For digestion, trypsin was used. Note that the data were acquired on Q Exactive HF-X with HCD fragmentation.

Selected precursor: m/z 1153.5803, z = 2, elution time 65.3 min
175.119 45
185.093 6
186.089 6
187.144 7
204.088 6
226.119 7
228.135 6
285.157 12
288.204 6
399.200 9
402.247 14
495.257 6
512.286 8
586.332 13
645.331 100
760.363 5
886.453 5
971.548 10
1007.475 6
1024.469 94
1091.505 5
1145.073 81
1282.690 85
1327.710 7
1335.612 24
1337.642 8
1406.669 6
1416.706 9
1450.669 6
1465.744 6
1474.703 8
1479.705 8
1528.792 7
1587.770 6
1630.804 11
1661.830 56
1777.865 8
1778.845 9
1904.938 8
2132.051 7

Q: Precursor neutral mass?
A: 2305.146 Da [(m/z − 1.00728) × 2].

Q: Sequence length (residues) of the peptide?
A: It contains 20 residues.

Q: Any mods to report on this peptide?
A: Nope.

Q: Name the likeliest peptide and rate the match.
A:
1. NAVNIFGVRPVDYTDNENIR: 99%

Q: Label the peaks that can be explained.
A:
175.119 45 y1
185.093 6 ?
186.089 6 b2
187.144 7 ?
204.088 6 ?
226.119 7 ?
228.135 6 int(NI)
285.157 12 b3
288.204 6 y2
399.200 9 b4
402.247 14 y3
495.257 6 b5-NH3
512.286 8 b5
586.332 13 ?
645.331 100 y5
760.363 5 y6
886.453 5 ?
971.548 10 b9
1007.475 6 ?
1024.469 94 y8
1091.505 5 ?
1145.073 81 precursor-NH3(2+)
1282.690 85 b12
1327.710 7 ?
1335.612 24 y11
1337.642 8 ?
1406.669 6 ?
1416.706 9 ?
1450.669 6 ?
1465.744 6 ?
1474.703 8 y12-NH3
1479.705 8 ?
1528.792 7 b14-H2O
1587.770 6 ?
1630.804 11 y14-NH3
1661.830 56 b15
1777.865 8 y15-NH3
1778.845 9 ?
1904.938 8 b17
2132.051 7 b19

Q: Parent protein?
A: BRCA1-associated RING domain protein 1 (Bard1, O70445), residues 509 to 528.

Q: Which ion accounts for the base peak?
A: The identity of the m/z 645.331 peak is y5: the last 5 residues (NENIR), charge 1+.

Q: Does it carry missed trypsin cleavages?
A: None.